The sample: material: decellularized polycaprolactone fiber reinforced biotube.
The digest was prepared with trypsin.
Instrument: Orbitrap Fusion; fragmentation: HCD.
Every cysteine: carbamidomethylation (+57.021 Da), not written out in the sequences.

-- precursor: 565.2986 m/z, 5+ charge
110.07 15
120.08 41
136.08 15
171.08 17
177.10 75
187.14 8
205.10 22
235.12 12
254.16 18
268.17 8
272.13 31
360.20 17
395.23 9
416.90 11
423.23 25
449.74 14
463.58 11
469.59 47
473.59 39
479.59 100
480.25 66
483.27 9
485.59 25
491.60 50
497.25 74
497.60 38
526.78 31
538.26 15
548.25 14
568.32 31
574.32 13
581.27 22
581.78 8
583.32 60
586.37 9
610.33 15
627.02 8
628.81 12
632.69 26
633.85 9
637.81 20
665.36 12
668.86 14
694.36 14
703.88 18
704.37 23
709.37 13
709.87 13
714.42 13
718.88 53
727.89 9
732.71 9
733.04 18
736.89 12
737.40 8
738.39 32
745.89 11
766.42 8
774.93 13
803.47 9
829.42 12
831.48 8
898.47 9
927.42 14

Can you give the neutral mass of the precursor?
It comes to 2821.457 Da, via (m/z − 1.00728) × 5.

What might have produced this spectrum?
RPQDISDDPHLIVGNISNHQLIQGR
Posterior probability: 99%

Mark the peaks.
ion	m/z
b4	497.25
y10++	583.32
y20+++	738.39
y9++	526.78
y17+++	632.69
b10++	581.27
b11++	637.81
b2	254.16
y3	360.20
b5	610.33
immonium H	110.07
y12++	668.86
b8	927.42
b12++	694.36
y6	714.42
y14++	774.93
y13-NH3++	709.87
y19+++	709.37
y10-H2O++	574.32
b15++	829.42
b11-H2O++	628.81
y5	586.37
y8++	483.27
y15++	831.48
y14-NH3++	766.42

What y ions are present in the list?
y3, y5, y6, y8, y9, y10, y12, y14, y15, y17, y19 and y20.

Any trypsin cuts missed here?
Count: 0.

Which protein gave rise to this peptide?
Calpain-6 (Capn6, O88501), residues 53 to 77.

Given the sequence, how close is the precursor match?
By calculation the m/z is 565.2989, which means an error of -0.6 ppm.